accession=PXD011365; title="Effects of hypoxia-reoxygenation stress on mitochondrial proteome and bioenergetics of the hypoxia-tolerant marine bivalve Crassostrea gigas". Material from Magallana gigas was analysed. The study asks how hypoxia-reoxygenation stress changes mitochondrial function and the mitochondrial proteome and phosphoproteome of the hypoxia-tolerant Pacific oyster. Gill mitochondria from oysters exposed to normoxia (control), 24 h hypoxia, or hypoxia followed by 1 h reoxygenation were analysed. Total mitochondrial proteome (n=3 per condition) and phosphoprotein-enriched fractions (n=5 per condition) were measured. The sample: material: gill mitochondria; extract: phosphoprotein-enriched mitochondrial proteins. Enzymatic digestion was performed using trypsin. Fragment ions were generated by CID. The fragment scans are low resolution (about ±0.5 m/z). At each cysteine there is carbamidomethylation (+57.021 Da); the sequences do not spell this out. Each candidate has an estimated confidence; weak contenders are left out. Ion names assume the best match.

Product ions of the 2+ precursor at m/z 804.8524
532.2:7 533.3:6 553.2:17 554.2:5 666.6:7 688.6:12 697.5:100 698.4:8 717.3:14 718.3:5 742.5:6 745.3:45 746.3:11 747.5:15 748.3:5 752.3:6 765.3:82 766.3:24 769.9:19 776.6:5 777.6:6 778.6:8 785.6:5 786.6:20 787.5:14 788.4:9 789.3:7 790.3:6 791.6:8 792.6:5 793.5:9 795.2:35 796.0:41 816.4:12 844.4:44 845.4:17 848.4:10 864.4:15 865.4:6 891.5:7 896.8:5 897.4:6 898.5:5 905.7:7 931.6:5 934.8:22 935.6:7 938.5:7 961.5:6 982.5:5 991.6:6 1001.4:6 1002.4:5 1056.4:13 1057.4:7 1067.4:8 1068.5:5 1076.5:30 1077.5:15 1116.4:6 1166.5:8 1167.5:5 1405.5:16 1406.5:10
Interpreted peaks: y5+ = 553.2, y7+ +PD = 765.3, y8+ +V = 864.4, y9+ +H = 1001.4, y10+ +D = 1116.4, b6+ = 745.3, b7+ +V = 844.4, b9+ +PD = 1056.4, b12+ +AYD = 1405.5, a6+ = 717.3, a7+ = 816.4, prec-H2O++ = 796.0, y5+ isotope = 554.2, b6+ isotope = 746.3, y7+ isotope = 766.3, b7+ isotope = 845.4, y8+ isotope = 865.4, y9+ isotope = 1002.4, b9+ isotope = 1057.4, b12+ isotope = 1406.5
Best candidate: [-17.0265]-QSFFDHVPDAYDGK
Assignment confidence: 0.90
Monoisotopic mass: 1607.6892 Da
Bonds covered: 6 of 13
Observed mass: 1607.690 Da
Residues whose order the peaks leave open: Q1-F4, P8-D9, A10-D12, G13-K14